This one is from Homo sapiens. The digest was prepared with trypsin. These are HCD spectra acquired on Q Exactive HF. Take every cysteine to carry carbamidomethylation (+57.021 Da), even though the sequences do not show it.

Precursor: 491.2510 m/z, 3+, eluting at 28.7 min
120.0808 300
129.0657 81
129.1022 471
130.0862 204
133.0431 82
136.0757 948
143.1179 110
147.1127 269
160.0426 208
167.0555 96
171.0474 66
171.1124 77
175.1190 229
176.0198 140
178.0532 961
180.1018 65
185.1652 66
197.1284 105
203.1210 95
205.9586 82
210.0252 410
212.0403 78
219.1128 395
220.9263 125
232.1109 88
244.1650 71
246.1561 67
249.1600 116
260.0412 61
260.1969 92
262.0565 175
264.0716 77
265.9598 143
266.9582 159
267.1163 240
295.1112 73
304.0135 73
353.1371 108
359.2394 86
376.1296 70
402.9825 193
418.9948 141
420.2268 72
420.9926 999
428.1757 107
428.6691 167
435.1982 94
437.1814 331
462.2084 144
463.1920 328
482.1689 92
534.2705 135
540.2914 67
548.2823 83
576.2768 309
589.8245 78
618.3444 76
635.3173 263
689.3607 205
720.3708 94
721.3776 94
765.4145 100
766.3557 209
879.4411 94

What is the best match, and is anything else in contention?
QDVHLLMTNCIK (99%)

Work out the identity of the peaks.
  147.1127 y1+ +K
  260.1969 y2+ +I
  420.2268 y3+ +C
  534.2705 y4+ +N
  635.3173 y5+ +T
  766.3557 y6+ +M
  879.4411 y7+ +L
  129.1022 y1-H2O+
  130.0862 y1-NH3+
  462.2084 b4-H2O+
  463.1920 b4-NH3+
  576.2768 b5-NH3+
  689.3607 b6-NH3+
  133.0431 imm C(cam)

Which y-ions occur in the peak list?
y1, y2, y3, y4, y5, y6 and y7.

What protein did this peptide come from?
AP-1 complex subunit gamma-1 (AP1G1, O43747), residues 97 to 108.